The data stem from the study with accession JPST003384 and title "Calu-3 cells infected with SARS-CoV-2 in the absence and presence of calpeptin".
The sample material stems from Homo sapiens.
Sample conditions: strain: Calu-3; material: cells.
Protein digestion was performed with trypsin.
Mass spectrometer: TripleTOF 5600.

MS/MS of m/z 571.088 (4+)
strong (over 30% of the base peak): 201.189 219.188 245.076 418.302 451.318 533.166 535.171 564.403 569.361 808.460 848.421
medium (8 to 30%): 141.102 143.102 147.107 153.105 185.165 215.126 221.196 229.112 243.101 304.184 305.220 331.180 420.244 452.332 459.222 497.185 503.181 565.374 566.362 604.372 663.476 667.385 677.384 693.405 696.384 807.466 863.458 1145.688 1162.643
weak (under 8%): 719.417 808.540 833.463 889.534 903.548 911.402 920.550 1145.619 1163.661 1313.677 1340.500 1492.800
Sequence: (itraq8)-IFQNLNGALDEVVLK(itraq8) - secure, 99%
Formula: C90[13C]14H173N25[15N]2O29
Calculated mass: 2280.3303 Da
Explained intensity: 30%
Backbone bonds with an ion: 8 of 14
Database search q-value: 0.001
Protein's organism: Homo sapiens
Order not shown by the fragments: Q3-N4, N6-A8, L9-V12
Interpreted peaks:
y1	451.318
y2	564.403
b1	418.302
b2	565.374
y3	663.476
b4	807.466
b8	1162.643
b5	920.550
b8-NH3	1145.619